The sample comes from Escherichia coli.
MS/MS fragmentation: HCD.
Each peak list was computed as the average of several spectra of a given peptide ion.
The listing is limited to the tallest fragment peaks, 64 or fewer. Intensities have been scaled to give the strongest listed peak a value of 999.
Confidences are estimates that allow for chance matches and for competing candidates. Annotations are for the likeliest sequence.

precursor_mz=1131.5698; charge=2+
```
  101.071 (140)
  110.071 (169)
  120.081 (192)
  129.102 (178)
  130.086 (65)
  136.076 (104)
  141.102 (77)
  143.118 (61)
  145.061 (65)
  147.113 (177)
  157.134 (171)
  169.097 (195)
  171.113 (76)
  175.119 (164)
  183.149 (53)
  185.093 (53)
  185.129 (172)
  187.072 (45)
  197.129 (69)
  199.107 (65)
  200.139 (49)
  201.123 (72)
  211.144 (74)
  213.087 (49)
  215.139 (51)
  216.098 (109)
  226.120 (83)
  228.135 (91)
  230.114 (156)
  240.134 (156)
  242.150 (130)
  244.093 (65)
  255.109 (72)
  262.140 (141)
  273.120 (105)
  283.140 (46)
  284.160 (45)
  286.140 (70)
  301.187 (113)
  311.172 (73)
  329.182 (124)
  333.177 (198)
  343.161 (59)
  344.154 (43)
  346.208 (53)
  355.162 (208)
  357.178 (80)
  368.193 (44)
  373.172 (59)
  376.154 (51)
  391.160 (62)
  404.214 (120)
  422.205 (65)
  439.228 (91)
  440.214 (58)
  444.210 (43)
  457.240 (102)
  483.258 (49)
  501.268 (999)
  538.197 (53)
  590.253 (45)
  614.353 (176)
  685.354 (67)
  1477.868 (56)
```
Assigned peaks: 147.11 = y1 +K, 262.14 = y2 +D, 333.18 = y3 +A, 404.21 = y4 +A, 501.27 = y5 +P, 614.35 = y6 +I, 185.13 = b2 +AL, 242.15 = b3 +G, 329.18 = b4 +S, 457.24 = b5 +Q, 685.35 = b7 +ID, 129.10 = y1-H2O, 130.09 = y1-NH3, 483.26 = y5-H2O, 311.17 = b4-H2O, 439.23 = b5-H2O, 440.21 = b5-NH3, 157.13 = a2, 301.19 = a4, 141.10 = PA-CO internal, 143.12 = LG-CO internal, 145.06 = GS internal, 169.10 = PA internal, 171.11 = LG internal, 183.15 = IP-CO internal, 187.07 = AD internal, 200.14 = QV-CO internal, 211.14 = IP internal, 216.10 = SQ internal, 228.14 = QV internal, 240.13 = PAA internal, 244.09 = DQ internal, 255.11 = GSQ-H2O internal, 273.12 = GSQ internal, 343.16 = DQV internal, 355.16 = PAAD internal, 357.18 = QID internal, 376.15 = VEM[+15.9949] internal, 391.16 = FDQ internal, 444.21 = SQID internal, 538.20 = M[+15.9949]FDQ internal, 101.07 = immonium Q, 120.08 = immonium F
Interpretation: ALGSQIDVVEM[+15.9949]FDQVIPAADK
Match probability: 99%
Chemical formula: C99H160N24O34S
Theoretical neutral mass: 2261.1249 Da
Intensity explained: 78%
Backbone bonds with an ion: 11 of 20
Species: Escherichia coli
Stretches of unproven order: A1-L2, I6-D7, V8-V15